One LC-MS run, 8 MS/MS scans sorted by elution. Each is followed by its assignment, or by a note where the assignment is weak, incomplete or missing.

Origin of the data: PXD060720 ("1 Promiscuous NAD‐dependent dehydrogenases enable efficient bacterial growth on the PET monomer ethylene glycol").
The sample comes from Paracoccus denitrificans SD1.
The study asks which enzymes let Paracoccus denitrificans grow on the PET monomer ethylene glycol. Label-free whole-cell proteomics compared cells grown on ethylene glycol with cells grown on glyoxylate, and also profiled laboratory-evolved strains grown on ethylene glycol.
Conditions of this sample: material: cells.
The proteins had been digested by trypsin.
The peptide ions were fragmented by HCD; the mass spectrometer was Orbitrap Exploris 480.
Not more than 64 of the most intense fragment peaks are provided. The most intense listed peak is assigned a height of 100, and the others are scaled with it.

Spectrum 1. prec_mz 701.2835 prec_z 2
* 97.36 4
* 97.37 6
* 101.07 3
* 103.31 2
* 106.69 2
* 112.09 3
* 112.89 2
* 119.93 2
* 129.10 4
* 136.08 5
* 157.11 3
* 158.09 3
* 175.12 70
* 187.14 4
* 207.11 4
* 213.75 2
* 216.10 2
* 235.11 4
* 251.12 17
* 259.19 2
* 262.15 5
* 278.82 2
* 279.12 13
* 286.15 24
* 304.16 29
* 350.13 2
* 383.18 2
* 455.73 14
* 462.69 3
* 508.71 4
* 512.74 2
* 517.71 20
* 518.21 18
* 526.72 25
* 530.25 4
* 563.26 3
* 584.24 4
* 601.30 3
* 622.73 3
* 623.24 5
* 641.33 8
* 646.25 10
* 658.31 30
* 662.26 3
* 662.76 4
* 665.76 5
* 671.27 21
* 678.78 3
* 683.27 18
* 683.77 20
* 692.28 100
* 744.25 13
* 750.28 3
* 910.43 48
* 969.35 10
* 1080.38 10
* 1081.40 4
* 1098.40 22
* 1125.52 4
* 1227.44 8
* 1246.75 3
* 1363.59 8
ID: AYDQIDGAPEER + a calcium ion in place of two protons (+37.947 Da) (site open), fairly confident
Organism: Paracoccus denitrificans
Neutral mass: 1400.552 Da
Explained peaks: [(692.28, "p-H2O++"), (175.12, "y1"), (658.31, "y6"), (304.16, "y2"), (526.72, "y9++"), (286.15, "y2-H2O"), (1098.40, "b10"), (517.71, "y9-H2O++"), (518.21, "y9-NH3++"), (744.25, "b6"), (1080.38, "b10-H2O"), (969.35, "b9"), (1227.44, "b11"), (136.08, "Y immonium"), (665.76, "y11++"), (235.11, "b2"), (207.11, "a2"), (584.24, "y10++"), (530.25, "y4"), (157.11, "y1-H2O"), (158.09, "y1-NH3"), (101.07, "Q immonium"), (462.69, "y8++"), (112.09, "R-NH3 immonium"), (601.30, "y5"), (350.13, "b3")]

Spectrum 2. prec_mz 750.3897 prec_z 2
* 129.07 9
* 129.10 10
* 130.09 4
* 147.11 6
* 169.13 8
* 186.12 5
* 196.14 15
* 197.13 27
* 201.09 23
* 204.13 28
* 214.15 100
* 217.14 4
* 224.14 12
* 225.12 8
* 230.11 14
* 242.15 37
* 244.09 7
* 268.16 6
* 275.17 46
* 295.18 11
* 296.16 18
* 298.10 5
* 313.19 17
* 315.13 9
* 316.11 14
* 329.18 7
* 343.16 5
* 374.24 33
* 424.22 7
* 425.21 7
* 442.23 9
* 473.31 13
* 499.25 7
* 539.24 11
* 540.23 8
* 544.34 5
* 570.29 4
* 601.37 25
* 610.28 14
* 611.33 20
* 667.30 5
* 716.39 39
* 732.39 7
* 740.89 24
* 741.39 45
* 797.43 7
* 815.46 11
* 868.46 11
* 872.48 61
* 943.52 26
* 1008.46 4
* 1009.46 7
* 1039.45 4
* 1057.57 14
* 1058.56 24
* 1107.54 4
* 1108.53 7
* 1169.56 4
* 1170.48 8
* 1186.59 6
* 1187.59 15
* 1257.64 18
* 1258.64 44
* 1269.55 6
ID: QIAEN[+0.9840]AGVDGAVVAGK, confident
Bonds covered: 14 of 15
Organism: Paracoccus denitrificans
Neutral mass: 1498.765 Da
Explained peaks: [(214.15, "a2"), (872.48, "y10"), (275.17, "y3"), (741.39, "p-H2O++"), (1258.64, "y14"), (716.39, "y8"), (242.15, "b2"), (374.24, "y4"), (204.13, "y2"), (943.52, "y11"), (601.37, "y7"), (1058.56, "y12"), (201.09, "int AE"), (296.16, "b3-NH3"), (313.19, "b3"), (1187.59, "y13"), (316.11, "int AEN[+0.9840]"), (610.28, "b6-H2O"), (473.31, "y5"), (224.14, "b2-H2O"), (539.24, "b5-H2O"), (815.46, "y9"), (295.18, "b3-H2O"), (129.10, "y1-H2O"), (129.07, "int AG"), (442.23, "b4"), (540.23, "b5-NH3"), (225.12, "b2-NH3"), (1108.53, "b12-H2O"), (1009.46, "b11-H2O"), (425.21, "b4-NH3"), (424.22, "b4-H2O"), (244.09, "int N[+0.9840]AG"), (147.11, "y1"), (186.12, "y2-H2O"), (343.16, "int N[+0.9840]AGV"), (298.10, "int AEN[+0.9840]-H2O"), (667.30, "b7-H2O"), (544.34, "y6"), (130.09, "y1-NH3")]

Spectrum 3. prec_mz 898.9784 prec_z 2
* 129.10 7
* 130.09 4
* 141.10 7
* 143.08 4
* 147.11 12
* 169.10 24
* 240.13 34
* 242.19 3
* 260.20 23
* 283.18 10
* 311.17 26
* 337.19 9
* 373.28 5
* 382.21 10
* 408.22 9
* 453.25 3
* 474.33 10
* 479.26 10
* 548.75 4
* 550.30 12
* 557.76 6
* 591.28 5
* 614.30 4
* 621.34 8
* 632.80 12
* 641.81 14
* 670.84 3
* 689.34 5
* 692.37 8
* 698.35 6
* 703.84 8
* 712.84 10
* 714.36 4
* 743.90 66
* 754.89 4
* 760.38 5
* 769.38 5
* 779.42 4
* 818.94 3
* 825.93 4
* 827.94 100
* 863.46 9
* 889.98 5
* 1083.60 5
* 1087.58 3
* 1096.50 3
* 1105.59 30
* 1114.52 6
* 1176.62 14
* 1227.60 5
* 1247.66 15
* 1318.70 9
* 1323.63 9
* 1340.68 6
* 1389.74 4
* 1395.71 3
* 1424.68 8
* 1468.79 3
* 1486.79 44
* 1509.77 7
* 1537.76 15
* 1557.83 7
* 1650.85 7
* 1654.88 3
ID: AAPAPAAAAPAGPSAETILK + a sodium ion in place of a proton (+21.982 Da) (site open), fairly confident
Organism: Paracoccus denitrificans
Neutral mass: 1795.942 Da
Explained peaks: [(827.94, "y18++"), (743.90, "y16++"), (1486.79, "y16"), (240.13, "b3"), (1105.59, "y11"), (311.17, "b4"), (169.10, "int AP"), (260.20, "y2"), (1247.66, "y13"), (1537.76, "b18"), (1176.62, "y12"), (550.30, "b7"), (147.11, "y1"), (479.26, "b6"), (474.33, "y4"), (283.18, "a4"), (382.21, "int PAAAA"), (337.19, "int APAP"), (863.46, "y19++"), (408.22, "b5"), (1323.63, "b16"), (1318.70, "y14"), (621.34, "b8"), (1424.68, "b17"), (692.37, "b9"), (1557.83, "y17"), (1650.85, "b19"), (129.10, "y1-H2O"), (141.10, "int AP-CO"), (1509.77, "a18"), (889.98, "p-H2O++"), (373.28, "y3"), (130.09, "y1-NH3"), (1389.74, "y15"), (779.42, "y17++"), (143.08, "b2"), (1654.88, "y18"), (1087.58, "y11-H2O"), (242.19, "y2-H2O"), (818.94, "y18-H2O++")]

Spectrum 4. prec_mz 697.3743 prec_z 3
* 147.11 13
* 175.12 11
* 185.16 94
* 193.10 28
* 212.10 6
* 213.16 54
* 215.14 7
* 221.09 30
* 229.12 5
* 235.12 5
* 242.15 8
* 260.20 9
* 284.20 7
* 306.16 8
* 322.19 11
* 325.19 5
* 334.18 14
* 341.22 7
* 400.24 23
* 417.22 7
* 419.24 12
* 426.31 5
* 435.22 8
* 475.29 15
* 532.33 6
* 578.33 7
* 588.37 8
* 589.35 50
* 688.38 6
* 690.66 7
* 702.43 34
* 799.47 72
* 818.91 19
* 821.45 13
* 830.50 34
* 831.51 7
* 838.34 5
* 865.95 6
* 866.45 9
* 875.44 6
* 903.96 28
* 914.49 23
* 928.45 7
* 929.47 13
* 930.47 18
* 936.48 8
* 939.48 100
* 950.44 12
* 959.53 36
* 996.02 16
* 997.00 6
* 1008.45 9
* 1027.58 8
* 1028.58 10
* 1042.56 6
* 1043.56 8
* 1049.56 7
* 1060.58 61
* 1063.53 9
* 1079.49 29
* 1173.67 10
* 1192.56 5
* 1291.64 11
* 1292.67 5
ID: VLAGLSEEELLDPNLGSALK + a sodium ion in place of a proton (+21.982 Da) (site open), fairly confident
Organism: Paracoccus denitrificans
Neutral mass: 2089.101 Da
Explained peaks: [(939.48, "y18++"), (185.16, "a2"), (799.47, "y8"), (213.16, "b2"), (903.96, "y17++"), (400.24, "y8++"), (818.91, "y15++"), (930.47, "y18-H2O++"), (996.02, "y19++"), (475.29, "y5"), (147.11, "y1"), (1291.64, "b12"), (260.20, "y2"), (866.45, "y16-H2O++"), (242.15, "int LAG"), (588.37, "y6"), (936.48, "y9"), (341.22, "b4"), (284.20, "b3"), (928.45, "b9"), (1049.56, "y10"), (212.10, "int PN"), (875.44, "y16++"), (325.19, "int PNL")]

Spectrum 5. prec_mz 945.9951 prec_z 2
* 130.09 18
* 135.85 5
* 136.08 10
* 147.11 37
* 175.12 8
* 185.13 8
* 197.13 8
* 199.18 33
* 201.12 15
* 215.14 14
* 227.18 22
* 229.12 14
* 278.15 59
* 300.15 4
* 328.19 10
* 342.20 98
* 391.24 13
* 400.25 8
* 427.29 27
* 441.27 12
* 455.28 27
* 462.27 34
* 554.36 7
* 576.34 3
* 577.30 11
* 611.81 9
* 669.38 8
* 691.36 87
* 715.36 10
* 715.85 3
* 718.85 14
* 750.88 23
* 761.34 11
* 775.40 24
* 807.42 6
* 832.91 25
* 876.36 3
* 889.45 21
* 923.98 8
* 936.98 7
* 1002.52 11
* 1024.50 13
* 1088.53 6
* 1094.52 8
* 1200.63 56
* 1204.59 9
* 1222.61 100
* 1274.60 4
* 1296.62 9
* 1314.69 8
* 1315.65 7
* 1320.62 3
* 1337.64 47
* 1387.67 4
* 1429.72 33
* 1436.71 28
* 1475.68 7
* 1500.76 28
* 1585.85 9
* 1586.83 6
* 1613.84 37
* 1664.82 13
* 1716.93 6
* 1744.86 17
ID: no confident match
Neutral mass: 1889.976 Da

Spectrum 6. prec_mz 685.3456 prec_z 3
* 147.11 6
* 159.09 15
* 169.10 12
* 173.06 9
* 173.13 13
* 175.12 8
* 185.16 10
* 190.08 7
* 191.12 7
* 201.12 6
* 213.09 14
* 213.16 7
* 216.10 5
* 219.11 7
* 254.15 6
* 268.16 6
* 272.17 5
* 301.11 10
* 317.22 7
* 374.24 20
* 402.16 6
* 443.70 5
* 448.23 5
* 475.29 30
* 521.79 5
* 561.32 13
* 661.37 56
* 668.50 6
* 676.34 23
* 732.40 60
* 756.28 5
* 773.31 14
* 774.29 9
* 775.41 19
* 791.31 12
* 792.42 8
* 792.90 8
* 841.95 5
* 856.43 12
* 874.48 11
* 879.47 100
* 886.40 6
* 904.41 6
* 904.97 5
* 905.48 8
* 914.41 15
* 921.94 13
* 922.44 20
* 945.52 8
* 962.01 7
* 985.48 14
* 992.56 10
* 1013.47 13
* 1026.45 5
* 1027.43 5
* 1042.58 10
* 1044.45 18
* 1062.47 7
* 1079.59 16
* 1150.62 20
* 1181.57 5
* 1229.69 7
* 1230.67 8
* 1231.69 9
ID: GN[+0.9840]QTSTNSIASIFAWTGGLK, fairly confident
Bonds covered: 14 of 19
Organism: Paracoccus denitrificans
Neutral mass: 2053.015 Da
Explained peaks: [(879.47, "y8"), (732.40, "y7"), (661.37, "y6"), (475.29, "y5"), (374.24, "y4"), (1150.62, "y11"), (1044.45, "b11-H2O"), (1079.59, "y10"), (159.09, "W immonium"), (773.31, "b8-H2O"), (173.13, "int SI-CO"), (791.31, "b8"), (992.56, "y9"), (301.11, "b3"), (173.06, "b2"), (774.29, "b8-NH3"), (219.11, "int FA"), (317.22, "y3"), (1062.47, "b11"), (191.12, "int FA-CO"), (886.40, "b9-H2O"), (201.12, "int SI"), (904.41, "b9"), (402.16, "b4"), (147.11, "y1"), (216.10, "int TN")]

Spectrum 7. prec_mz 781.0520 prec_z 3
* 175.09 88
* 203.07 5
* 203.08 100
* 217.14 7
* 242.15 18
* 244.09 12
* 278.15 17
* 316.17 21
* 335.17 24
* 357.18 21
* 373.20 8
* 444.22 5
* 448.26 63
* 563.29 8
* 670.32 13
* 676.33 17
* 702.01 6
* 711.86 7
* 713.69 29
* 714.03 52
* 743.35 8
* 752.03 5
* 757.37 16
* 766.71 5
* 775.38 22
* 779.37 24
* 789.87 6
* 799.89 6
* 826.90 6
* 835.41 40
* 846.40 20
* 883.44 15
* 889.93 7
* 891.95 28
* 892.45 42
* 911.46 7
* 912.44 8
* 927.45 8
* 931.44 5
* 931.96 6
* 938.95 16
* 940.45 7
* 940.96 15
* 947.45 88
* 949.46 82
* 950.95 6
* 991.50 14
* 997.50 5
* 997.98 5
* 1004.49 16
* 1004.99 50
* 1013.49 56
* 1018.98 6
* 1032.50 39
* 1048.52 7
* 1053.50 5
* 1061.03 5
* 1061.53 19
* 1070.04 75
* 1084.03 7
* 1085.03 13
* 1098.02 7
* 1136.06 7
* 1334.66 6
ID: unassigned
Neutral mass: 2340.134 Da

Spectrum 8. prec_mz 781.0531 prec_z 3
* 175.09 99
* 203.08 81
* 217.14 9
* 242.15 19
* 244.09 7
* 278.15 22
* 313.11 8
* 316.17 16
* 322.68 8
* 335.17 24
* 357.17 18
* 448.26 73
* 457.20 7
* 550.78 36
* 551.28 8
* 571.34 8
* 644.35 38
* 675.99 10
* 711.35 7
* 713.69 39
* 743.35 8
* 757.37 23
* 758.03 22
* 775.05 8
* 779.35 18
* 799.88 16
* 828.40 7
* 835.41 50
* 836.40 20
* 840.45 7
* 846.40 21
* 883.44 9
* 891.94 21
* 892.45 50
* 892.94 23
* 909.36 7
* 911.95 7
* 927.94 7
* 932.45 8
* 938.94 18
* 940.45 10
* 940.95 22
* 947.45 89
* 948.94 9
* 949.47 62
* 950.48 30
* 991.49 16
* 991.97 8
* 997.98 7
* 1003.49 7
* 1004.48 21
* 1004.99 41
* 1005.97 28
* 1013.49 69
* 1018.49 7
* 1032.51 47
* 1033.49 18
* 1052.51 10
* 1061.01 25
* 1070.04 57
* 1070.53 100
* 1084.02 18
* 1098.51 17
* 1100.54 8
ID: no confident match
Neutral mass: 2340.137 Da